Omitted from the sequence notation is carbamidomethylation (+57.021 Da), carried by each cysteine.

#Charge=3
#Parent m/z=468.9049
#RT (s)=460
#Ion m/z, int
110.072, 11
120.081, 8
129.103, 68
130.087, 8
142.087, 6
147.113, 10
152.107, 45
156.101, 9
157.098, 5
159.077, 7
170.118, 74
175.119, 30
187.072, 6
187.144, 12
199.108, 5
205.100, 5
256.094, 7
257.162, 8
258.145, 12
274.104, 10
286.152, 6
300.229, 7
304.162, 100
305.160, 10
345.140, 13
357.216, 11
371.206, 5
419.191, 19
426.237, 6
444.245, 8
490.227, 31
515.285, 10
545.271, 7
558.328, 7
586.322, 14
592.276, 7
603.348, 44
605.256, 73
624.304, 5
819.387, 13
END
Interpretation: KLDSAAK[+86.0368]DADER (prob. 0.90)
Molecular formula: C57H97N17O24
Explained intensity: 52%
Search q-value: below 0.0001
Protein's organism: Mus musculus
Neutral mass: 1403.693 Da
Fragment matches: SA internal at 159.077; y1 at 175.119; DA internal at 187.072; DSA-H2O internal at 256.094; b5++ at 258.145; DSA internal at 274.104; y2-H2O at 286.152; y2 at 304.162; DSAA internal at 345.140; b3 at 357.216; y3 at 419.191; b4-H2O at 426.237; b4 at 444.245; y4 at 490.227; b5 at 515.285; a6 at 558.328; b6 at 586.322; y5 at 605.256; y6 at 819.387

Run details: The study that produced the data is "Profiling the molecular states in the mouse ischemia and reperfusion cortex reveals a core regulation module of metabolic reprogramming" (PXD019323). The biological source of the sample is Mus musculus. Brain tissue lysed in 8 M urea, reduced, alkylated, trypsin digested; lactylpeptides enriched with pan anti-lactyllysine antibody beads; nanoLC (EASY-nLC 1000, 15 cm C18) on Q Exactive Plus, DDA top 12. Protease used: trypsin. Spectra from Q Exactive Plus, fragmentation method HCD.